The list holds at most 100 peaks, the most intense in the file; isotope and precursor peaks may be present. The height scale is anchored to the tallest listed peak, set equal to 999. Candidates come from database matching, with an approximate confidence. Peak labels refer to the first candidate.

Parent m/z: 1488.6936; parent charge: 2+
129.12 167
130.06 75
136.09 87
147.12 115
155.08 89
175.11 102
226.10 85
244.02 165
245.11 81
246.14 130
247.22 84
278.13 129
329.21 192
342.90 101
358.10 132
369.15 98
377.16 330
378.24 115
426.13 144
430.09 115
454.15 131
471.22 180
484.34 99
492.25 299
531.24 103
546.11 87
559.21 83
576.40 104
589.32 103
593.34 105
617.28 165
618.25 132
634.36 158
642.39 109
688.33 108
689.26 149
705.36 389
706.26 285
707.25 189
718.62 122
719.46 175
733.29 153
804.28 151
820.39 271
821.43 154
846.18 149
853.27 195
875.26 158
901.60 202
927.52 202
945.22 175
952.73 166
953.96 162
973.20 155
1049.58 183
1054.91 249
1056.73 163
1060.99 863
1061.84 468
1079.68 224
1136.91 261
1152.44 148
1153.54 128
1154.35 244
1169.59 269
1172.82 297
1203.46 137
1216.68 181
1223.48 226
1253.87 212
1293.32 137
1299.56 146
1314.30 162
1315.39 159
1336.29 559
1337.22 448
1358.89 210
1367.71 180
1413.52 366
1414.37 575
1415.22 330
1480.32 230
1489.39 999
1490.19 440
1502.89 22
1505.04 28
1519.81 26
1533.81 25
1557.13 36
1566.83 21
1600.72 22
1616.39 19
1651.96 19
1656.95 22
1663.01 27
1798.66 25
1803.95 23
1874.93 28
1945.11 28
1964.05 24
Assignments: nothing assigned
Assignment: none found

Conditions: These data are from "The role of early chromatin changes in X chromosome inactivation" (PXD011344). The sample was sourced from Mus musculus. Sample conditions: strain: TX1072 female embryonic stem cell line or derived clone; material: embryonic stem cell nuclear extract; extract: anti-FLAG immunoprecipitation, on-bead digest. Cleaved with trypsin. Spectra were acquired by HCD fragmentation; the instrument was Orbitrap Fusion. Fragment m/z values are accurate only to about 0.5.